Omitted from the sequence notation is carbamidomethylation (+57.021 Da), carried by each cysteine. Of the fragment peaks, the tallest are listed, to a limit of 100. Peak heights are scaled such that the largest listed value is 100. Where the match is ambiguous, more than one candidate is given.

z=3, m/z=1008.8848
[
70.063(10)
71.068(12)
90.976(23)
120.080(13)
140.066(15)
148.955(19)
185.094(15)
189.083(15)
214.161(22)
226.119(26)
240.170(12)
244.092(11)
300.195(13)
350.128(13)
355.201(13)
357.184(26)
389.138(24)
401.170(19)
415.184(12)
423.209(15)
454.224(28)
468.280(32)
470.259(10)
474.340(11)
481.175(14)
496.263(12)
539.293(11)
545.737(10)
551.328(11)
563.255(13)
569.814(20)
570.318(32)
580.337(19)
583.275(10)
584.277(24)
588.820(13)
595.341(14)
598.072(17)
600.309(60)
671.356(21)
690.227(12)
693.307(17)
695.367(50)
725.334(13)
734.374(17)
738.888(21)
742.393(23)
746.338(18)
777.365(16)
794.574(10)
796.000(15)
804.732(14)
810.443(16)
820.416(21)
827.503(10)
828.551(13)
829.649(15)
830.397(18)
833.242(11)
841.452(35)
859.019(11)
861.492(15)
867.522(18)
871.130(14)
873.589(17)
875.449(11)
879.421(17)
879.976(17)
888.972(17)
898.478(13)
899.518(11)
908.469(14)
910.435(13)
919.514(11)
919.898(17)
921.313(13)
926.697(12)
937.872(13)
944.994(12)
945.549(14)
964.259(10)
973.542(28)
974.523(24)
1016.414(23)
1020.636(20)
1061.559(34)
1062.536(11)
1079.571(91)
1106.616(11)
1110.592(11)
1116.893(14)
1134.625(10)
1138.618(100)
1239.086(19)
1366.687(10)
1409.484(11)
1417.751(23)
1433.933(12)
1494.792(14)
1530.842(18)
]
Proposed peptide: QLPDPLSNTIPQLLQDLPSLVAAPEQAR (prob. 90%)
PTMs: none
Chemical formula: C134H222N36O43
Calculated mass: 3023.6291 Da
Explained intensity: 37%
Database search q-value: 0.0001
Stretches of unproven order: Q1-D4, P5-I10, P11-L13, Q15-L17, P18-L20, P24-R28
Assignments:
  70.063 imm(P)
  357.184 y3-NH3
  454.224 b4
  468.280 internal PSLVA
  470.259 internal LLQD
  569.814 y11(2+)
  583.275 y5-NH3
  600.309 y5
  671.356 y6
  695.367 internal PQLLQD
  734.374 b7-NH3
  738.888 y14-H2O(2+)
  742.393 y7
  841.452 y8
  973.542 y18(2+)
  1061.559 b10-H2O
  1062.536 b10-NH3
  1079.571 b10
  1138.618 y11
  1417.751 b13
  1494.792 y14
  1530.842 b14

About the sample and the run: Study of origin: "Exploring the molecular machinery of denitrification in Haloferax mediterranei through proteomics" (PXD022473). The biological material was derived from Haloferax mediterranei ATCC 33500. The study characterises the membrane proteome of the haloarchaeon Haloferax mediterranei grown anaerobically with nitrate (denitrifying conditions). Membranes were solubilised with Triton X-100 into micelles, which were enriched for denitrification enzymes by two anion-exchange chromatography steps, and the crude extract and eluates were analysed by LC-MS/MS. Experimental condition: strain: R-4 (ATCC 33500); material: membrane fraction (detergent micelles); genotype: wild type; treatment: anaerobic with 50 mM nitrate (denitrifying); time: 6 days anaerobic incubation; medium: 20% salt water with 0.5% yeast extract; extract: Triton X-100 solubilised membrane proteins; method: reversed-phase peptide LC, positive ESI QTOF, Auto MS/MS. Digest: trypsin. Fragmentation technique: CID.